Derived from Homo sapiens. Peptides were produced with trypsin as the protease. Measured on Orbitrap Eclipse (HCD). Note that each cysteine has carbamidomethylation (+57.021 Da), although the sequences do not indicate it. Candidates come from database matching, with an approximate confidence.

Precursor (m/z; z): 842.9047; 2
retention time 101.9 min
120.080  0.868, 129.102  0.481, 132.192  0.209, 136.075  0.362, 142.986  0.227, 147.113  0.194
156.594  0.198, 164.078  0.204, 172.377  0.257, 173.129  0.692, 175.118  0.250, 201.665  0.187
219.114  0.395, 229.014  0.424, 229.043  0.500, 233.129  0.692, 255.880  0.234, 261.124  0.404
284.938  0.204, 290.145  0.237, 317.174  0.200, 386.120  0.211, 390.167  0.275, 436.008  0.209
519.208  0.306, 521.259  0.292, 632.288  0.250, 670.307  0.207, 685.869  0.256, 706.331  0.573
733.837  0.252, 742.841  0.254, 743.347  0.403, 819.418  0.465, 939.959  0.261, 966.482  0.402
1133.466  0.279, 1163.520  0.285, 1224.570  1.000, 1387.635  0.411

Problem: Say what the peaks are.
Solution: 147.113 y1, 521.259 y4, 706.331 y6, 819.418 y7, 966.482 y8, 1224.570 y10, 1387.635 y11, 742.841 y12^2+, 129.102 y1-18, 261.124 y2-17, 632.288 y5-17, 733.837 y12-18^2+, 173.129 a2, 390.167 int. PYE, 519.208 int. PYEE, 120.080 imm. F, 136.075 imm. Y, 743.347 y12^2+ isotope

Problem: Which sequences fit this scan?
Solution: SIPYEEFLGQGWMK (confidence 99%)

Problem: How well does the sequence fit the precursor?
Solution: Calculated m/z 842.9056 implies an error of -1.1 ppm.

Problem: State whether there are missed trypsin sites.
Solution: No missed cleavages.